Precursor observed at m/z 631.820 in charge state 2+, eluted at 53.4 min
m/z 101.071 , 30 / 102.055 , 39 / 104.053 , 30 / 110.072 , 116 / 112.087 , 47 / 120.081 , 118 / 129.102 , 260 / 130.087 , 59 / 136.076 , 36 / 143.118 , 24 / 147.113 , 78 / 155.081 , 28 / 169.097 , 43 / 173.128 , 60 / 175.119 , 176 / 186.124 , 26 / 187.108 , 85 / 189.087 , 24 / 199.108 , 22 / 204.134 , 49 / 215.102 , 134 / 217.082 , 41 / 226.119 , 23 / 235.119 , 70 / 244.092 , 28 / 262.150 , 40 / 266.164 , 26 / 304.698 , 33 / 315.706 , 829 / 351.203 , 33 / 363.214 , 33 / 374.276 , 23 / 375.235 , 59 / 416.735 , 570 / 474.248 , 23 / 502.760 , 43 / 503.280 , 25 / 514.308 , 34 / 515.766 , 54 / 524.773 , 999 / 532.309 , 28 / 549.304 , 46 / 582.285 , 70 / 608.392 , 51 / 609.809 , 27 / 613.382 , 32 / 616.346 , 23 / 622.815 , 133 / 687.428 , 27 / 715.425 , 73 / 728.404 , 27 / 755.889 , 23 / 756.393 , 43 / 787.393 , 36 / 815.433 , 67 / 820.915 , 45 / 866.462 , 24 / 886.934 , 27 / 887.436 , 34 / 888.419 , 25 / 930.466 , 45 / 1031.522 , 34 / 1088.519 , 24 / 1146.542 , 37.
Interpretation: VDTDSDVRLSR
Probability correct: 0.99
Chemical formula: C50H87N17O21
Bonds covered: 8 of 10
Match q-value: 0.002
Species: Mus musculus
Precursor neutral mass: 1261.625 Da
Cleavage: one end was not made by the enzyme
Ion assignments: 112.087 -> Imm-R-NH3; 175.119 -> y1; 187.108 -> a2; 189.087 -> internal DT-CO; 215.102 -> b2; 217.082 -> internal DT; 262.150 -> y2; 315.706 -> y5++; 375.235 -> y3; 416.735 -> y7++; 474.248 -> y8++; 514.308 -> y4-NH3; 515.766 -> y9-H2O++; 524.773 -> y9++; 582.285 -> y10++; 613.382 -> y5-NH3; 622.815 -> p-H2O++; 728.404 -> y6-NH3; 815.433 -> y7-NH3; 930.466 -> y8-NH3; 1088.519 -> b10; 1146.542 -> y10-NH3

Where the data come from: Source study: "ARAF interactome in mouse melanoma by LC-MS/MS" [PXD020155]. Taxon: Mus musculus. Sample details: strain: NRAS-mutated mouse melanoma cells; material: cultured melanoma cells; medium: HAM F-12 with 10% fetal bovine serum; extract: anti-ARAF immunoprecipitation, on-bead tryptic digest. The digestion used trypsin. Setup: Q Exactive HF-X, HCD.